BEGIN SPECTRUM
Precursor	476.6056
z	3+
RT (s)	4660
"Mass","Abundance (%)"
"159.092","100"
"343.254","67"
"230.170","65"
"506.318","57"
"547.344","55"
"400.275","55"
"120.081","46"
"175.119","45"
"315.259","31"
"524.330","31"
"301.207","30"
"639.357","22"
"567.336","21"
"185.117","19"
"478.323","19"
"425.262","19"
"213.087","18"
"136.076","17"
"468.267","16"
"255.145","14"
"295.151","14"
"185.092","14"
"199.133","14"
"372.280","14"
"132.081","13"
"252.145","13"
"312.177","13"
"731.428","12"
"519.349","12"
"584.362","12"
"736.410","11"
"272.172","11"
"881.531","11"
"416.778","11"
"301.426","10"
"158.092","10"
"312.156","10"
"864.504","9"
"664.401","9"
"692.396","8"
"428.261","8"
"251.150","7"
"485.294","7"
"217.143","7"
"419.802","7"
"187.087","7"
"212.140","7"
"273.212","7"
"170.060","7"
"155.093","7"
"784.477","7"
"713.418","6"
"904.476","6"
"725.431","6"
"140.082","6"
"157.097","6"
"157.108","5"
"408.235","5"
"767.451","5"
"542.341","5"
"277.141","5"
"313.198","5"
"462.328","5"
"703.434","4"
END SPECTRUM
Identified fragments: 136.076 = Imm-Y, 157.108 = y1-H2O+, 158.092 = y1-NH3+, 159.092 = Imm-W, 175.119 = y1+, 185.092 = int PD-CO, 213.087 = int PD, 230.170 = intact tag, 251.150 = int IH, 295.151 = y2-NH3+, 312.156 = int PDV, 312.177 = y2+, 315.259 = a1+, 343.254 = b1+, 408.235 = y3-NH3+, 425.262 = y3+, 478.323 = a2+, 506.318 = b2+, 524.330 = y4+, 639.357 = y5+, 664.401 = a3+, 692.396 = b3+, 736.410 = y6+, 904.476 = b5+
Likeliest peptide: [+229.1629]-IYWPDVIHR
Est. probability: 99%
Elemental formula: C66[13C]4H103N16[15N]O15; Theoretical neutral mass: 1426.7924 Da; Precursor error: +1.8 ppm; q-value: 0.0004; Protein: Ribonuclease T2-B (Rnaset2b, C0HKG6); Organism: Mus musculus; Residues whose order the peaks leave open: none

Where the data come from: The specimen is from Mus musculus. Sample details: run type: fraction series; material: hippocampus; time: 12 months of age; extract: RIPA-insoluble fraction (8 M urea, 2% SDS); tmt mix: wild type and N40K transgenic; fraction: 29. Proteolysis was carried out with trypsin. Which instrument and fragmentation? Q Exactive HF and HCD.